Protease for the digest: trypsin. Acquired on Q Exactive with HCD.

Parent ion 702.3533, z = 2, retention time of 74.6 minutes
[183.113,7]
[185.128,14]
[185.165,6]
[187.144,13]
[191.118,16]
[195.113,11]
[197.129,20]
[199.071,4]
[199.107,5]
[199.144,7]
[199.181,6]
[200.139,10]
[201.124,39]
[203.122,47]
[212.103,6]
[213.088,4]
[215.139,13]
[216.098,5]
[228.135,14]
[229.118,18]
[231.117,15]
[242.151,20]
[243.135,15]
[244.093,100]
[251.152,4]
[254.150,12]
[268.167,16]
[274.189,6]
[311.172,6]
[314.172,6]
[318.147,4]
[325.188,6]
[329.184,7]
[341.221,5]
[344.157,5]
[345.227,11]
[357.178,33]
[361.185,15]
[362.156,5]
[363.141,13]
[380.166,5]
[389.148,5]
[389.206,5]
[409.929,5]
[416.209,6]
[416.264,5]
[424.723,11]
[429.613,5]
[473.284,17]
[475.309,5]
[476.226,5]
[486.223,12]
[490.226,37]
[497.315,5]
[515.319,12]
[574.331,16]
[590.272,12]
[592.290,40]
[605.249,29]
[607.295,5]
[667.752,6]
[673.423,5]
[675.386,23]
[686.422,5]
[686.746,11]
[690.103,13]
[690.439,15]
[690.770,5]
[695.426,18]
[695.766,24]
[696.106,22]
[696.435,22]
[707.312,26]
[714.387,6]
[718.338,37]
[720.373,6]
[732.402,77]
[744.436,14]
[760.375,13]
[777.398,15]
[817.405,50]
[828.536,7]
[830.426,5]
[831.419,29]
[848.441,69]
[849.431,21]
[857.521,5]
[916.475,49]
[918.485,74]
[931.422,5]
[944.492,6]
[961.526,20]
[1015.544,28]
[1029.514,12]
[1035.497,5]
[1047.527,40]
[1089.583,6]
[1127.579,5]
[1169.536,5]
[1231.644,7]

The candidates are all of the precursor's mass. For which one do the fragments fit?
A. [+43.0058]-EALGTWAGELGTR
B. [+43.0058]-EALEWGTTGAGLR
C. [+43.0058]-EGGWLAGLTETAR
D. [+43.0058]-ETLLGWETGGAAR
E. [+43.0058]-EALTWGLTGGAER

Pick B, [+43.0058]-EALEWGTTGAGLR. Matched b and y ion counts: 4 for A, 13 for B, 1 for C, 1 for D and 5 for E.

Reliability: 0.90
Identified fragments: y3 (345.227), y4 (416.264), y5 (473.284), y6 (574.331), y7 (675.386), y8 (732.402), y9 (918.485), y10 (1047.527), y12 (1231.644), b2 (244.093), b3 (357.178), b4 (486.223), b8 (931.422), y8-H2O (714.387), y10-H2O (1029.514), a2 (216.098), a3 (329.184), int(AGL) (242.151), int(ALE) (314.172)